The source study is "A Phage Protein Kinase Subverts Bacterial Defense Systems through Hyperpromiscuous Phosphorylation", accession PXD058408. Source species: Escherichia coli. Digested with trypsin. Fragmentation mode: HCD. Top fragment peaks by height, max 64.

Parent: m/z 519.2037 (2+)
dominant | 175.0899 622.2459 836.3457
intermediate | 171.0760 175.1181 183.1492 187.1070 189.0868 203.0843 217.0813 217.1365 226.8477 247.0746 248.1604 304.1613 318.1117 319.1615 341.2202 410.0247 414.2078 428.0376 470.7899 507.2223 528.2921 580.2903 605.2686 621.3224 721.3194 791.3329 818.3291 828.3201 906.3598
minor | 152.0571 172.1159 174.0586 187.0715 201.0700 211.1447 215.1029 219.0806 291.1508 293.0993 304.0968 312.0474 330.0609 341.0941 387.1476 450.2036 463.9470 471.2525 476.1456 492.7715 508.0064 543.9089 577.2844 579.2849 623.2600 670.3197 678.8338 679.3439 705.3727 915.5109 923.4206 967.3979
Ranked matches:
  MDGEWDER (0.99)
PTMs: none | Calculated monoisotopic mass: 1036.3920 Da | Cleavages seen: 6 of 7 | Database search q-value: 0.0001 | From protein: Adenosylmethionine-8-amino-7-oxononanoate aminotransferase (bioA, P12995) | Precursor neutral mass: 1036.393 Da | Order taken from the database: W5-D6
Fragment matches:
175.1181	y1
219.0806	a2
247.0746	b2
304.0968	b3
304.1613	y2
605.2686	y4
791.3329	y6
906.3598	y7